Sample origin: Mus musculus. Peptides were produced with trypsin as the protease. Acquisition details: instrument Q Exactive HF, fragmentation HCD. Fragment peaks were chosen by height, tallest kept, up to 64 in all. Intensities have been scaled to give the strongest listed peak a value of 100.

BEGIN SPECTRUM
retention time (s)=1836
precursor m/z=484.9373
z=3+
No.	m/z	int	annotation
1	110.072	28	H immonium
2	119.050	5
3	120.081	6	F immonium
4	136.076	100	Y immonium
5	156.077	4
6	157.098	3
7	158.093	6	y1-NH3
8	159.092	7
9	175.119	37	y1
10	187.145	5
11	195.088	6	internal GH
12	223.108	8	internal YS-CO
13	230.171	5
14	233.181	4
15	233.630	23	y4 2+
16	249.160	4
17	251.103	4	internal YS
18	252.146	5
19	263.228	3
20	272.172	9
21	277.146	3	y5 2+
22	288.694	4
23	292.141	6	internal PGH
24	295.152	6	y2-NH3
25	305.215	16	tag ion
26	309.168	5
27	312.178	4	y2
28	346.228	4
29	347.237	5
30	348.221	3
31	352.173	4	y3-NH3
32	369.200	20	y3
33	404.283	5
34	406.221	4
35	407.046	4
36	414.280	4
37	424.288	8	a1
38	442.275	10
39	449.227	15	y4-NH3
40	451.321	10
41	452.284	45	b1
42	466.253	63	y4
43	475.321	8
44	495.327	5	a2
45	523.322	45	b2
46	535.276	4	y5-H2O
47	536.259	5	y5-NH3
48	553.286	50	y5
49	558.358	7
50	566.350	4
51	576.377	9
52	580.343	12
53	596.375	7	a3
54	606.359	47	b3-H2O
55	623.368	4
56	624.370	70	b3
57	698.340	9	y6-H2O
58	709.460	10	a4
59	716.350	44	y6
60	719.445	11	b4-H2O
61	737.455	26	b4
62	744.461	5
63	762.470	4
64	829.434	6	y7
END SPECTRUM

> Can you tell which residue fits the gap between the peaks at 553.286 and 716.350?
A difference of 163.064 is observed; it matches tyrosine (Y), residue mass 163.063.

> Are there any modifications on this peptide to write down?
Yes, it has a TMTpro tag on the N-terminus.

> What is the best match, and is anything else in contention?
[+304.2071]-FATLYSPGHR
Certainty: 99%

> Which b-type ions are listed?
b1, b2, b3 and b4.